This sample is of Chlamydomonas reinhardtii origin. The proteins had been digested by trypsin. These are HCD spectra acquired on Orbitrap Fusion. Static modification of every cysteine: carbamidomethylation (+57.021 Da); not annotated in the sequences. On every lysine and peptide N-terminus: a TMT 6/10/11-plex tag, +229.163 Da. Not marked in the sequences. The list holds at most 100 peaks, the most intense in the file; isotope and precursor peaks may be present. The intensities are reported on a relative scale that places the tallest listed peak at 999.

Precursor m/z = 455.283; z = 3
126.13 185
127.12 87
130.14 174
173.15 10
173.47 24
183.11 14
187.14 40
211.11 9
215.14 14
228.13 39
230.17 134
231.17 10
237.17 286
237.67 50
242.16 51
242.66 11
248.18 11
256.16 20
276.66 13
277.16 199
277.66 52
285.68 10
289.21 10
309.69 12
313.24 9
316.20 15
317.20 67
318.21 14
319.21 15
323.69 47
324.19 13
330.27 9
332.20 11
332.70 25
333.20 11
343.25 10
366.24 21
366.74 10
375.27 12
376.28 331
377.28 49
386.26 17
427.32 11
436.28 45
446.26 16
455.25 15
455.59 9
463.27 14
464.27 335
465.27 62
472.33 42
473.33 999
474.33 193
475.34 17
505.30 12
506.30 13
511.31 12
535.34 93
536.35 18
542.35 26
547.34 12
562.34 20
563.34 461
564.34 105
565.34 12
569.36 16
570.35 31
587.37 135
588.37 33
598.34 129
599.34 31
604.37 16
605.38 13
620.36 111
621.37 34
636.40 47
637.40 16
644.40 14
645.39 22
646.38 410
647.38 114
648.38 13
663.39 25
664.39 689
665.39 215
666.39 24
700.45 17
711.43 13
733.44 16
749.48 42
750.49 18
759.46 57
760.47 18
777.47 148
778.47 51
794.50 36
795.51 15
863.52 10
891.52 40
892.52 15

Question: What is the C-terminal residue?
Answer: Lysine (K).

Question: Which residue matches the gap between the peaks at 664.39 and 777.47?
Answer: Observed difference: 113.08. Matching residue: leucine or isoleucine (L/I). Residue mass: 113.08.

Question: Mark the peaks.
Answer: y1 +K = 376.28, y2 +P = 473.33, y2(2+) = 237.17, y3 +N = 587.37, y4 +L = 700.45, b1 +S = 317.20, b2 +F = 464.27, b3 +V = 563.34, b4 +T = 664.39, b5 +L = 777.47, b6 +N = 891.52, y3-H2O = 569.36, y3-NH3 = 570.35, y3-NH3(2+) = 285.68, b2-H2O = 446.26, b4-H2O = 646.38, b5-H2O = 759.46, a1 = 289.21, a2 = 436.28, a3 = 535.34, a4 = 636.40, a5 = 749.48, a6 = 863.52, int(TL-CO) = 187.14, int(TL) = 215.14, int(LN) = 228.13, intact tag = 230.17, reporter ion = 126.13, reporter ion = 127.12, reporter ion = 130.14, intact tag+i = 231.17, y2(2+)+i = 237.67, b1+i = 318.21, y1+i = 377.28, b2+i = 465.27, y2+i = 474.33, y2+2i = 475.34, a3+i = 536.35, b3+i = 564.34, b3+2i = 565.34, y3+i = 588.37, a4+i = 637.40, b4-H2O+i = 647.38, b4-H2O+2i = 648.38, b4+i = 665.39, b4+2i = 666.39, a5+i = 750.49, b5-H2O+i = 760.47, b5+i = 778.47, b6+i = 892.52

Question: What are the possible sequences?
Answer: SFVTLNPK
Match confidence: firm

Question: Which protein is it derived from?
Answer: Uncharacterized protein (CHLRE_12g554350v5, A0A2K3D5W8), residues 243 to 250.

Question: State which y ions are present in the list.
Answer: y1, y2, y3 and y4.

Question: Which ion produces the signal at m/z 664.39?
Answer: That's b4 at m/z 664.39, in other words the first 4 residues (SFVT), charge 1+.

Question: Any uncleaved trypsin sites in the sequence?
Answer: Count: 0.